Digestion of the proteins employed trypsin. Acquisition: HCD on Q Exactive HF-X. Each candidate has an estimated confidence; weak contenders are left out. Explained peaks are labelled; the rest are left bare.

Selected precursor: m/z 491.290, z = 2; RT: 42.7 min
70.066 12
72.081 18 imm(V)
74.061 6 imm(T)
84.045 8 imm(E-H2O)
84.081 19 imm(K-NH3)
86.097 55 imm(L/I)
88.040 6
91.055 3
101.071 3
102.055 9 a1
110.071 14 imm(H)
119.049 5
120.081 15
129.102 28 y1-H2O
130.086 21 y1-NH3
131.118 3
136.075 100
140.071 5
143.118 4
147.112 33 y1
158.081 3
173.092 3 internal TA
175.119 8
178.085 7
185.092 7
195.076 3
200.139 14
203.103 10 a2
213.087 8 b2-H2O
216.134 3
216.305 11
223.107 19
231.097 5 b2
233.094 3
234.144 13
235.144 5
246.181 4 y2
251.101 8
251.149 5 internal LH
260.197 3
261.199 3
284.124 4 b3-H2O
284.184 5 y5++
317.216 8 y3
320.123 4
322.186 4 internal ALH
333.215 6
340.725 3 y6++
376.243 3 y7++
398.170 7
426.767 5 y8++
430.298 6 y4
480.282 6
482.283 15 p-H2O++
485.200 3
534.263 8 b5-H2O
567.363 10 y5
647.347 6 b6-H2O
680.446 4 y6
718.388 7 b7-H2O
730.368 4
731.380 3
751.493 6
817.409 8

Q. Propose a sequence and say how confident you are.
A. ETALHIAVK (prob. 99%)

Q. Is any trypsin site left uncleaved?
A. Zero missed sites.

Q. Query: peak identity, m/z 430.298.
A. m/z: 430.298 | Ion: y4 | Description: the last 4 residues (IAVK), charge 1+

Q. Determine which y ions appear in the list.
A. y1, y2, y3, y4, y5, y6, y7 and y8.

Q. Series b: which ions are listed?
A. b2.